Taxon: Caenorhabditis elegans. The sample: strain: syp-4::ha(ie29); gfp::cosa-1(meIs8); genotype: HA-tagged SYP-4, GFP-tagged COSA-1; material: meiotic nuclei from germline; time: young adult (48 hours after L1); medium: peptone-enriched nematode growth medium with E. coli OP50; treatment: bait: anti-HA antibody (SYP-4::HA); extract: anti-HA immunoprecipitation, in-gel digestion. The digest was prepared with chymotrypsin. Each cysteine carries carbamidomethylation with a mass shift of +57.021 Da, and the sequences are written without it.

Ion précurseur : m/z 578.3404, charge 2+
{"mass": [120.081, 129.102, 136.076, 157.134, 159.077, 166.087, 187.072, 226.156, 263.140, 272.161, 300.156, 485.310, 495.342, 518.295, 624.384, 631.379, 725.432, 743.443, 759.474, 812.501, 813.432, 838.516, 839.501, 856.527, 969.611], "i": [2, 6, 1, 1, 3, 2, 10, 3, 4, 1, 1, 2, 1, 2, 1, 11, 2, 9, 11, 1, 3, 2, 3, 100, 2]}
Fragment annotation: 159.08 = a2; 187.07 = b2; 226.16 = internal PK; 272.16 = a3; 300.16 = b3; 485.31 = y8^2; 495.34 = internal PKLR; 518.30 = y4; 624.38 = internal PKLRE; 631.38 = y5; 725.43 = internal PKLRET; 759.47 = y6; 838.52 = y7-H2O; 839.50 = y7-NH3; 856.53 = y7; 969.61 = y8
First choice: DAIPKLRETL
How sure: 0.99
Other possibilities: none in contention
Mods: none; Formula: C51H90N14O16; Monoisotopic mass: 1154.6659 Da; Precursor mass error: +0.3 ppm; Intensity explained: 85%; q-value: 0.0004; Precursor neutral mass: 1154.666 Da; Residues whose order the peaks leave open: D1-A2, R7-L10